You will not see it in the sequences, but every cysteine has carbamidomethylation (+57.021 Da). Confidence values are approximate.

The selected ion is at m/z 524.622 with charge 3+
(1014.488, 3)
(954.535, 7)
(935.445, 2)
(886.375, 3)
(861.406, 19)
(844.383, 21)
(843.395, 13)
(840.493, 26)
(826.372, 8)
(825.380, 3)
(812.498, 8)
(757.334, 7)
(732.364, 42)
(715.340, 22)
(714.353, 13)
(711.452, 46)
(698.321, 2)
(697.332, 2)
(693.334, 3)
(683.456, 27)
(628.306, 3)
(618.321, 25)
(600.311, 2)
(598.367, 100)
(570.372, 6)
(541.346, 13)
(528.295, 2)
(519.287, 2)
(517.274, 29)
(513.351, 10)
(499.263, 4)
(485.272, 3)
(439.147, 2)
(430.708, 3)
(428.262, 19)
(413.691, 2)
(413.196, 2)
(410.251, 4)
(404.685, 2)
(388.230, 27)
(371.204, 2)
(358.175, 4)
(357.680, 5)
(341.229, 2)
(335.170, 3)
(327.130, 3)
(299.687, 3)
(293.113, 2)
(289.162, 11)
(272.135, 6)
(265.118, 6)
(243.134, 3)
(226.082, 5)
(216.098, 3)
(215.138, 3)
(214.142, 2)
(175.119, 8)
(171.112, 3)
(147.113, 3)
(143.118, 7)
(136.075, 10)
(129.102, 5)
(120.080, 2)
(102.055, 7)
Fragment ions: 102.055 (immonium E); 143.118 (int IG-28); 171.112 (int IG); 175.119 (y1); 215.138 (int LE-28); 216.098 (int NT); 243.134 (int LE); 272.135 (y2-17); 289.162 (y2); 299.687 (b6^2); 341.229 (b3); 357.680 (y6-18^2); 358.175 (y6-17^2); 371.204 (y3-17); 388.230 (y3); 410.251 (b4-18); 428.262 (b4); 499.263 (y4-18); 513.351 (a5); 517.274 (y4); 519.287 (b10-18^2); 528.295 (b10^2); 541.346 (b5); 570.372 (a6); 598.367 (b6); 600.311 (y5-18); 618.321 (y5); 683.456 (a7); 711.452 (b7); 714.353 (y6-18); 715.340 (y6-17); 732.364 (y6); 812.498 (a8); 840.493 (b8); 843.395 (y7-18); 844.383 (y7-17); 861.406 (y7); 954.535 (b9); 1014.488 (y9-17)
Sequence: RLASIGLENTEVNR (high, 99%)
Mods: none; Elemental formula: C65H114N22O23; Calculated mass: 1570.8427 Da; Explained intensity: 86%; Bonds covered: 11 of 13; Measured neutral mass: 1570.844 Da; Residues whose order the peaks leave open: R1-A3

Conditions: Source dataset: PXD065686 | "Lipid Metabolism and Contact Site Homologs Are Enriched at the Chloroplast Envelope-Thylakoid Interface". Taxon: Lathyrus oleraceus. The sample: material: chloroplast membrane fraction; extract: sucrose gradient membrane fraction, in-gel tryptic digest. The digesting enzyme was trypsin. The data come from Orbitrap Eclipse.